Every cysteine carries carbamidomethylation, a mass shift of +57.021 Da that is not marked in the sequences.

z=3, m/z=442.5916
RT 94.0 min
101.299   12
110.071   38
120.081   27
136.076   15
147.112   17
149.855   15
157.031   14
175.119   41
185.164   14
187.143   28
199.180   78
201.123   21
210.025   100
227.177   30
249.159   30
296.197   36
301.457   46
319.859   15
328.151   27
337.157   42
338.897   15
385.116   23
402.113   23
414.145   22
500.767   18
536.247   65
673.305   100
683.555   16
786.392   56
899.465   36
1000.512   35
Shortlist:
  ILVTLLHTMER (99%)
Molecular formula: C59H104N16O16S; Monoisotopic mass: 1324.7537 Da; Precursor error: -0.5 ppm; Intensity explained: 56%; Neutral mass: 1324.753 Da; Stretches of unproven order: T8-E10
Interpreted peaks: 110.071 -> Imm-H, 175.119 -> y1, 199.180 -> a2, 201.123 -> int. VT, 227.177 -> b2, 328.151 -> y5-H2O(2+), 337.157 -> y5(2+), 500.767 -> y8(2+), 536.247 -> y4, 673.305 -> y5, 786.392 -> y6, 899.465 -> y7, 1000.512 -> y8

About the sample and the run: In terms of species, the sample is from Sus scrofa domesticus. Cleavage enzyme: trypsin. Instrument: Q Exactive HF (fragmentation by HCD).